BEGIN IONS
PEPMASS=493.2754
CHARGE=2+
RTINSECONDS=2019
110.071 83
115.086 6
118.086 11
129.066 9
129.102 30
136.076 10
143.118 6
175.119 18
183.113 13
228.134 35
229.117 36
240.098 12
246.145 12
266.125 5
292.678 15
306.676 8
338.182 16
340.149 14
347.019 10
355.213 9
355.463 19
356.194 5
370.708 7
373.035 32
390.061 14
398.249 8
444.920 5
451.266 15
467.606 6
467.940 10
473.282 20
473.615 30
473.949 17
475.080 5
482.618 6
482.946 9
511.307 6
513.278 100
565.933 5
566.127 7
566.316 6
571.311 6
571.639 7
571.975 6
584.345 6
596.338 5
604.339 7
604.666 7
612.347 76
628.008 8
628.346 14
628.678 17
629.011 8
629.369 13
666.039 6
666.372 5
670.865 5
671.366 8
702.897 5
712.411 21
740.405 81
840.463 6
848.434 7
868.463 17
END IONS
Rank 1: DLQRLNQV, probability 55%; ENIRLNQV, probability 35%; ARGIDVQQV, probability 5%
More than one peptide fits the precursor and some of the fragments.
Ion assignments, taking the likeliest candidate:
- 118.086: y1
- 246.145: y2
- 629.369: y5
- 229.117: b2
- 513.278: b4
- 740.405: b6
- 370.708: b6++
- 868.463: b7
- 228.134: y2-H2O
- 612.347: y5-NH3
- 306.676: y5-NH3++
- 340.149: b3-NH3
- 712.411: a6
- 840.463: a7
- 356.194: internal LNQ
- 398.249: internal LQR

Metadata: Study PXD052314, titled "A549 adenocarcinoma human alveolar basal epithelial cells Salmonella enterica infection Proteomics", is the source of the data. Organisms in this study: Escherichia coli and Homo sapiens. Sample conditions: strain: A549; material: cells. Keep in mind that nobody digested this sample with a protease before measuring it. The fragmentation method was HCD, and the measurements were made on Orbitrap Exploris 480.